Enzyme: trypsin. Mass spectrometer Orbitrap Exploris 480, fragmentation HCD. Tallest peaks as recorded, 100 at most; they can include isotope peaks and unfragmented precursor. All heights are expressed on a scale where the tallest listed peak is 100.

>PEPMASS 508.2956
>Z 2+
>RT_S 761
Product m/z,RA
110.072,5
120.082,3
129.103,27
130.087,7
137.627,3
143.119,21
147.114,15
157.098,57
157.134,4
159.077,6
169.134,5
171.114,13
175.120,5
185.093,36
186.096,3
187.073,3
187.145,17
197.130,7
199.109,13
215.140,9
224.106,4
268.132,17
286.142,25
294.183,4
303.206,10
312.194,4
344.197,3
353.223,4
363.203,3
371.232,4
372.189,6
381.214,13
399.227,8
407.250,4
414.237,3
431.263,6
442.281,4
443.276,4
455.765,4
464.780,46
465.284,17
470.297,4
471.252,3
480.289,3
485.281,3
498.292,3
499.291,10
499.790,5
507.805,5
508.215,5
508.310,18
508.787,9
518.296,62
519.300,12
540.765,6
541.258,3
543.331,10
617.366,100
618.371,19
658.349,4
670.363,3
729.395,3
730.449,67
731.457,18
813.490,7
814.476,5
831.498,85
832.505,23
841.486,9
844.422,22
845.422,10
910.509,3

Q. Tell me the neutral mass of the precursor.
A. 1014.577 Da, calculated as (m/z − 1.00728) × 2.

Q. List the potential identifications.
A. SPTLVSQGVK (confidence 99%)

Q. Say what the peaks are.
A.
m/z 129.103: y1-H2O
m/z 130.087: y1-NH3
m/z 147.114: y1
m/z 157.098: a2
m/z 171.114: internal PT-CO
m/z 185.093: b2
m/z 186.096: b2 isotope
m/z 187.145: internal TL-CO
m/z 197.130: internal TL-H2O
m/z 199.109: internal PT
m/z 215.140: internal TL
m/z 268.132: b3-H2O
m/z 286.142: b3
m/z 294.183: internal PTL-H2O
m/z 303.206: y3
m/z 312.194: internal PTL
m/z 371.232: a4
m/z 372.189: internal VSQG
m/z 381.214: b4-H2O
m/z 399.227: b4
m/z 407.250: y8-H2O++
m/z 414.237: y4-NH3
m/z 431.263: y4
m/z 464.780: y9++
m/z 465.284: y9++ isotope
m/z 470.297: a5
m/z 480.289: b5-H2O
m/z 498.292: b5
m/z 499.291: precursor-H2O++
m/z 499.790: precursor-H2O++ isotope
m/z 518.296: y5
m/z 519.300: y5 isotope
m/z 617.366: y6
m/z 618.371: y6 isotope
m/z 730.449: y7
m/z 731.457: y7 isotope
m/z 813.490: y8-H2O
m/z 814.476: y8-NH3
m/z 831.498: y8
m/z 832.505: y8 isotope

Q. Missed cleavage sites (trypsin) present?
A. No.

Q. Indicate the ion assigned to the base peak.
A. The peak at m/z 617.366 comes from y6, that is, the last 6 residues (VSQGVK), charge 1+.